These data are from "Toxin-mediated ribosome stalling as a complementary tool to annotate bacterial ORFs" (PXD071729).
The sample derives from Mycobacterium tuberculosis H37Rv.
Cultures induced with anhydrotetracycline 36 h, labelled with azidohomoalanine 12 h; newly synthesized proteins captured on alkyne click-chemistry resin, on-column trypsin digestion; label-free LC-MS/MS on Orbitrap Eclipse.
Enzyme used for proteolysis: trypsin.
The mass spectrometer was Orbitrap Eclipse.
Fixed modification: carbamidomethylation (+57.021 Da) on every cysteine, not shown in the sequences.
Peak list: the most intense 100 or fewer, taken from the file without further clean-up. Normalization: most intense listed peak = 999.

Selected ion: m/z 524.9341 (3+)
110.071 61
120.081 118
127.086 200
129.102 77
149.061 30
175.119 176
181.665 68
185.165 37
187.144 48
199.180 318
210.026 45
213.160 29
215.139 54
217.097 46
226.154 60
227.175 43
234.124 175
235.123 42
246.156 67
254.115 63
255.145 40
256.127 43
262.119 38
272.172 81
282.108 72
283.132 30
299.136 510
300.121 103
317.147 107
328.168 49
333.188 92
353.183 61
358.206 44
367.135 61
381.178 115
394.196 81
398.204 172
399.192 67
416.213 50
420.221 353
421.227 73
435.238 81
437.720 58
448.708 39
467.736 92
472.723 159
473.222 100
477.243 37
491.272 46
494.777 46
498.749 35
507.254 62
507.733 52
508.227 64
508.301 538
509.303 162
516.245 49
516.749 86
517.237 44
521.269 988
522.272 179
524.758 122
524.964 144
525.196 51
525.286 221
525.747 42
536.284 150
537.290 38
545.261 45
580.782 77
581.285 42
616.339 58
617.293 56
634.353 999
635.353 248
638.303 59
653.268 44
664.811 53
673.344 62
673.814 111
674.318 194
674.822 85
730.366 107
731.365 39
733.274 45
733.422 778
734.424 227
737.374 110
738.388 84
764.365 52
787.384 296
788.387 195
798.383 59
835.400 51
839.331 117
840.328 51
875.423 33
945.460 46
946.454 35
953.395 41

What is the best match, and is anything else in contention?
1. IIADAGTGHGGDPHVR, 99%

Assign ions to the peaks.
- imm. H, 110.07
- y1, 175.12
- a2, 199.18
- b2, 227.18
- y8 2+, 437.72
- y4-NH3, 491.27
- y4, 508.30
- y4 isotope, 509.30
- y10 2+, 516.75
- y11 2+, 545.26
- y12 2+, 580.78
- y12 2+ isotope, 581.29
- y13 2+, 638.30
- y14-H2O 2+, 664.81
- y14 2+, 673.81
- y15 2+, 730.37
- y7, 737.37
- b10-H2O, 875.42